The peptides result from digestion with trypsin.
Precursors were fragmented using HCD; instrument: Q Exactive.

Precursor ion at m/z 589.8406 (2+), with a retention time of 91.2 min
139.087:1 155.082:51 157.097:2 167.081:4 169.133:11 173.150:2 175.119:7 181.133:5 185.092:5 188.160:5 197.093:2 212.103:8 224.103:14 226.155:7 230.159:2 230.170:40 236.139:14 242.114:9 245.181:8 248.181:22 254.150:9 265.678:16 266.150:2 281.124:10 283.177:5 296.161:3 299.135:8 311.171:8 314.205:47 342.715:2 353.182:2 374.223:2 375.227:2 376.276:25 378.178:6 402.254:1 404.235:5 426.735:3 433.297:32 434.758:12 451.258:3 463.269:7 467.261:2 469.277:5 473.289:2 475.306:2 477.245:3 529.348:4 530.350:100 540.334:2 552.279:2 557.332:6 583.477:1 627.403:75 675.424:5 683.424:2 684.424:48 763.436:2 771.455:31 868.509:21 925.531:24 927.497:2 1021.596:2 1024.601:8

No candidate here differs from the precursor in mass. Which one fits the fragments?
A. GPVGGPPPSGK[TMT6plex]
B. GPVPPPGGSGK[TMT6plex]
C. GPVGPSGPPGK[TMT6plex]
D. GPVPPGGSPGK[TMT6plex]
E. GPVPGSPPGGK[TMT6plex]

Choose C, GPVGPSGPPGK[TMT6plex]. For the b and y ions, the match counts are 10 for A, 7 for B, 16 for C, 8 for D and 10 for E.

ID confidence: 99%
Interpreted peaks:
b2 155.082
internal VG 157.097
internal PS-18 167.081
internal PS 185.092
internal GPS-18 224.103
a3 226.155
cleaved tag 230.170
b3-18 236.139
internal GPS 242.114
b3 254.150
a4 283.177
internal GPSG 299.135
b4 311.171
y5(2+) 342.715
y1 376.276
y2 433.297
y7(2+) 434.758
y8(2+) 463.269
b6-18 477.245
y3 530.350
b7 552.279
y4 627.403
y5 684.424
y6 771.455
y7 868.509
y8 925.531
y9 1024.601